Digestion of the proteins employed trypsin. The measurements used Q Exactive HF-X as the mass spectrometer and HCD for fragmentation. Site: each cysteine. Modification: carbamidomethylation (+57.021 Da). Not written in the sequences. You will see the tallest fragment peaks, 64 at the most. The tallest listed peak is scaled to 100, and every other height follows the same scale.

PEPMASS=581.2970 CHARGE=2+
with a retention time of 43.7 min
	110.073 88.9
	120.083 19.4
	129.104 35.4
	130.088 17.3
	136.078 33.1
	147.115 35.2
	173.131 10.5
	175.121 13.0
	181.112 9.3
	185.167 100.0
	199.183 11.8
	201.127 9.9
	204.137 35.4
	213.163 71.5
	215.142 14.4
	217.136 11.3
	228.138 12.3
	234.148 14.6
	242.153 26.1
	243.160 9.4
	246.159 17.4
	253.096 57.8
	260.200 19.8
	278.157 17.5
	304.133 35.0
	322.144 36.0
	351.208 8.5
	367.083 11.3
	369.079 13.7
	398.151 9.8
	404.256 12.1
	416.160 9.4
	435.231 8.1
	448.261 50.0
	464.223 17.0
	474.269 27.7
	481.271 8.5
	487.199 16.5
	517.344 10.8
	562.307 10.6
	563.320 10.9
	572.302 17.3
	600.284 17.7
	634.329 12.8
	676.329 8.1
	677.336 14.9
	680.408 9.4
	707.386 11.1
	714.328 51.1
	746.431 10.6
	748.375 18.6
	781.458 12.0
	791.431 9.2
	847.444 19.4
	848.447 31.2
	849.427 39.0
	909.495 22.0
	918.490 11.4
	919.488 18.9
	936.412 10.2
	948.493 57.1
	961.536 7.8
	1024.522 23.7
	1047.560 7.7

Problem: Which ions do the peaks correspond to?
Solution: 147.115 = y1, 204.137 = y2, 351.208 = y3, 448.261 = y4, 562.307 = y5, 746.431 = y7, 909.495 = y8, 1024.522 = y9, 253.096 = b2, 416.160 = b3, 487.199 = b4, 600.284 = b5, 714.328 = b6, 129.104 = y1-H2O, 130.088 = y1-NH3, 398.151 = b3-H2O, 110.073 = Imm-H, 120.083 = Imm-F, 136.078 = Imm-Y

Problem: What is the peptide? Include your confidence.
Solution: HDYALNPFGK
Posterior probability: 99%
Lower-ranked matches: n/a
Probable co-eluting peptide: IVVTNGIADMK (2+), giving 213.163 = b2, 278.157 = y2, 464.223 = y4, 634.329 = y6, 748.375 = y7, 849.427 = y8, 948.493 = y9, 1047.560 = y10